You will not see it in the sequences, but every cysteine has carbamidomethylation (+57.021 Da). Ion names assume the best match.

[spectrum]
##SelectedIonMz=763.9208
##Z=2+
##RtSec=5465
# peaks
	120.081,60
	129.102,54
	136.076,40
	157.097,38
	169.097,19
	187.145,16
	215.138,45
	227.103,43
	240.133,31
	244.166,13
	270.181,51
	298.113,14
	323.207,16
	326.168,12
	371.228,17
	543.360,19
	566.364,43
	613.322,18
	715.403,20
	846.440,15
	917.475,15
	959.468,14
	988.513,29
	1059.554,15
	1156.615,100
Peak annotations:
| m/z | ion |
|---|---|
| 129.10 | a2 |
| 157.10 | b2 |
| 169.10 | internal PA |
| 187.15 | internal LT-CO |
| 215.14 | internal LT |
| 240.13 | internal PAA |
| 270.18 | b3 |
| 371.23 | b4 |
| 543.36 | y5 |
| 715.40 | y7 |
| 846.44 | y8 |
| 917.48 | y9 |
| 988.51 | y10 |
| 1059.55 | y11 |
| 1156.62 | y12 |
Plausible peptides:
  GVLTPAAAMGDALLAR	99%
Modified residues: none
Elemental formula: C66H115N19O20S
Error: -1.0 ppm
Backbone bonds with an ion: 9 of 15
Precursor neutral mass: 1525.827 Da
Residues whose order the peaks leave open: G1-V2, G10-D11, A12-R16

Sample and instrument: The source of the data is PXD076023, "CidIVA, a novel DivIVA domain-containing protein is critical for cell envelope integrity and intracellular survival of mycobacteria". The study examines the function of DivIVA-domain proteins of Mycobacterium smegmatis, here the interaction partners of Msm5083 in lipid biogenesis. Anti-FLAG immunoprecipitates from a strain expressing 3XFLAG-tagged Msm5083 and from a control strain carrying the empty 3XFLAG vector, both grown 12 h, were compared in four biological replicates each. FLAG immunoprecipitation from cell lysates; reduction with TCEP, alkylation with iodoacetamide, trypsin digestion 16 h at 37 °C, C18 cleanup; LC-MS/MS on Orbitrap, Proteome Discoverer results. Recorded for this sample: organism: Mycobacterium smegmatis; material: cell lysate immunoprecipitate; treatment: anti-FLAG pull-down; time: 12 h growth. Protease for the digest: trypsin. Instrument: orbitrap, HCD.